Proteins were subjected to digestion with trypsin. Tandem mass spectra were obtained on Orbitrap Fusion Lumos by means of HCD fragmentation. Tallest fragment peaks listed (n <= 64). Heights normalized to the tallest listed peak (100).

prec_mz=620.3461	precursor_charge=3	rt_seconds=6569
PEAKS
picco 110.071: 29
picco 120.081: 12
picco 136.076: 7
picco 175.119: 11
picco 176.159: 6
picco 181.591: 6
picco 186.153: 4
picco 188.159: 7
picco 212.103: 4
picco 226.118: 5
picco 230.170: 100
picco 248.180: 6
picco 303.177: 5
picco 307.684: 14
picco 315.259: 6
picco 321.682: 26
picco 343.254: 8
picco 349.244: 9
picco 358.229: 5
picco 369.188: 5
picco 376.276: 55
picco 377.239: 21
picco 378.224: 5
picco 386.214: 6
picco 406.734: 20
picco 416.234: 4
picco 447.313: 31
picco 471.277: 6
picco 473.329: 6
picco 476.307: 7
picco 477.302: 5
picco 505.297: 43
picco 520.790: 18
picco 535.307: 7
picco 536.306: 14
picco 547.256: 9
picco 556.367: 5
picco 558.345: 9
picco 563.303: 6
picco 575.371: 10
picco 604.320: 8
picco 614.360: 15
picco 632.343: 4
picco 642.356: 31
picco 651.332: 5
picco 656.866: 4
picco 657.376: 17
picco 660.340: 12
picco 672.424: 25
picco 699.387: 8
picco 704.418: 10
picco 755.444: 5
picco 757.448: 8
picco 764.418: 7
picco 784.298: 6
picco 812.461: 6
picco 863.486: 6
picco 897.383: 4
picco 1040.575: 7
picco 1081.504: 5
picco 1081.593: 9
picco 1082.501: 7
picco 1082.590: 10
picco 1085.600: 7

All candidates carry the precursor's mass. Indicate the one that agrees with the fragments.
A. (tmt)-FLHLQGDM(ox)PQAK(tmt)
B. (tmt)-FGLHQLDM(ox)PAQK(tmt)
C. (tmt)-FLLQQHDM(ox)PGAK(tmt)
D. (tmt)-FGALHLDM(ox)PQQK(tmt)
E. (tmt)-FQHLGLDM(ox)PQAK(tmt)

Candidate E: (tmt)-FQHLGLDM(ox)PQAK(tmt). Matched b and y fragment ions: 7 for A, 8 for B, 3 for C, 5 for D and 14 for E.

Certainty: 99%
Fragment matches: 376.276 is y1+, 447.313 is y2+, 575.371 is y3+, 672.424 is y4+, 377.239 is b1+, 505.297 is b2+, 642.356 is b3+, 321.682 is b3++, 755.444 is b4+, 378.224 is b4++, 812.461 is b5+, 406.734 is b5++, 1040.575 is b7+, 520.790 is b7++, 558.345 is y3-NH3+, 349.244 is a1+, 477.302 is a2+, 614.360 is a3+, 226.118 is internal PQ, 110.071 is imm H, 120.081 is imm F, 230.170 is intact tag